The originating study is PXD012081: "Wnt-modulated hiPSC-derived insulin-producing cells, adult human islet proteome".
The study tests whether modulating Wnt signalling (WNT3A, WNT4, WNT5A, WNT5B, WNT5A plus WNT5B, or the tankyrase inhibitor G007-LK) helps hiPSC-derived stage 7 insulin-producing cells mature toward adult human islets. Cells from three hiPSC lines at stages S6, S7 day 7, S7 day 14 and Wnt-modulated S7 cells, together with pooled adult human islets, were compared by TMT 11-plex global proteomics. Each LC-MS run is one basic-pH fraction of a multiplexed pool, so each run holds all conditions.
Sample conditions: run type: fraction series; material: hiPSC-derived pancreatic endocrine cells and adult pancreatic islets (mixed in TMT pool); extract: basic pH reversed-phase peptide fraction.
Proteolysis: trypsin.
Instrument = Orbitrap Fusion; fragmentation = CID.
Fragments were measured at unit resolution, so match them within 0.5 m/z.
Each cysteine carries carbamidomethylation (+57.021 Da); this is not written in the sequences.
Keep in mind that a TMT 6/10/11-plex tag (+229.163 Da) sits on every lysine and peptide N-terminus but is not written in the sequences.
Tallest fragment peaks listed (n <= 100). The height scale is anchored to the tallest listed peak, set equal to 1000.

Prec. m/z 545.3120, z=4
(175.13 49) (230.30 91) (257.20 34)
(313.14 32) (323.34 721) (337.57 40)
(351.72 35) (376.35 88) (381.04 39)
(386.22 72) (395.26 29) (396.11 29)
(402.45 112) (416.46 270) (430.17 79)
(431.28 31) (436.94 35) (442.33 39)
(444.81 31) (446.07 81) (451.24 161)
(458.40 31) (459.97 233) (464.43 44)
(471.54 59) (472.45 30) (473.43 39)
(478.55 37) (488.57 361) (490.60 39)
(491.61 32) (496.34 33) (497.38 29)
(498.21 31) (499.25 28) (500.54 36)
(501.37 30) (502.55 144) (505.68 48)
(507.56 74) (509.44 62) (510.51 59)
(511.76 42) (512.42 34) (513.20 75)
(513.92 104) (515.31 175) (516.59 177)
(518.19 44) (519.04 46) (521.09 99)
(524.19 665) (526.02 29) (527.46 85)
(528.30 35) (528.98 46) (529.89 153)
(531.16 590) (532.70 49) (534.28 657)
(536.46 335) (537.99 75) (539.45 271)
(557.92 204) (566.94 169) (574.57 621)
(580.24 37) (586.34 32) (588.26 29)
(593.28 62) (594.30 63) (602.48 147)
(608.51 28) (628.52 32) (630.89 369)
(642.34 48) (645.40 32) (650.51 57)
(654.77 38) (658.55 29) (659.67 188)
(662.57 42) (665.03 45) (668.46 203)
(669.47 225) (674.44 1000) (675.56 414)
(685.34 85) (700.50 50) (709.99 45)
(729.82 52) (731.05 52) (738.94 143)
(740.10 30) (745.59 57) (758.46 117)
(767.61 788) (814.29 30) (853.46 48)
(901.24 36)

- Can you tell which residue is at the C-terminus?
  Arginine, i.e. R.

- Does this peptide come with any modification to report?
  No modification to report.

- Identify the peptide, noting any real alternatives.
  RSTQESLTAGGTDLKR (prob. 0.99)

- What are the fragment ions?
    175.13 y(1)+
  323.34 y(3)++
  386.22 b(1)+
  416.46 b(5)++
  459.97 b(6)++ or y(6)++
  473.43 b(2)+
  488.57 y(7)++
  516.59 b(7)++
  524.19 y(8)++
  557.92 b(8)-H2O++
  566.94 b(8)++
  574.57 y(9)++
  602.48 b(9)++
  630.89 y(10)++ or b(10)++
  645.40 y(3)+
  659.67 b(11)++
  674.44 y(11)++
  685.34 b(4)-NH3+
  738.94 y(12)++
  758.46 b(13)-H2O++
  767.61 b(13)++

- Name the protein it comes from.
  Leucine-rich repeat-containing protein 41 (LRRC41, Q15345), residues 325 to 340.